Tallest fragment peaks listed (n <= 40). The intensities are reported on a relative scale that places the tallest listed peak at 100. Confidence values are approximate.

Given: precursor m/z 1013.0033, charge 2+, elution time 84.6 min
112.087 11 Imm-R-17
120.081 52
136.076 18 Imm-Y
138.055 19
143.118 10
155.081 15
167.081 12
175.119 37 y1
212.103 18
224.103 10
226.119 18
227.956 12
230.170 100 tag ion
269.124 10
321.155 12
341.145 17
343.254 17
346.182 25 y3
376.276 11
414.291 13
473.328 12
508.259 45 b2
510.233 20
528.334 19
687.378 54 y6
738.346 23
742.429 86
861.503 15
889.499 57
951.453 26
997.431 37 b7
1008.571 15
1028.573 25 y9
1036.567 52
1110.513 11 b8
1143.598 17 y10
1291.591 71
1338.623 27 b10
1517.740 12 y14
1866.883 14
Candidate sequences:
#1 [TMT6plex]-YDATSDDLIDVIEGNR - 0.90
Mods: a TMT 6/10/11-plex tag on the N-terminus; Molecular formula: C83[13C]4H138N21[15N]O33; Theoretical neutral mass: 2023.9901 Da; Error: +1.0 ppm; Matched intensity: 39%; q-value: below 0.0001; Source protein: Guanylate binding protein 128up (128up, P32234); Neutral mass: 2023.992 Da; Order not fixed by the main ion series: Y1-D2, A3-D6, I9-D10, V11-E13, G14-N15

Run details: The origin of the sample is Drosophila melanogaster. Sample conditions: material: embryos; time: 18-24 h after egg laying; extract: anti-HA immunoprecipitation; mixed conditions: BRWD3-HA IP and Oregon-R control IP, 3 replicates each. The enzyme used for digestion was trypsin. Fragmentation by HCD; spectra measured on Orbitrap Fusion.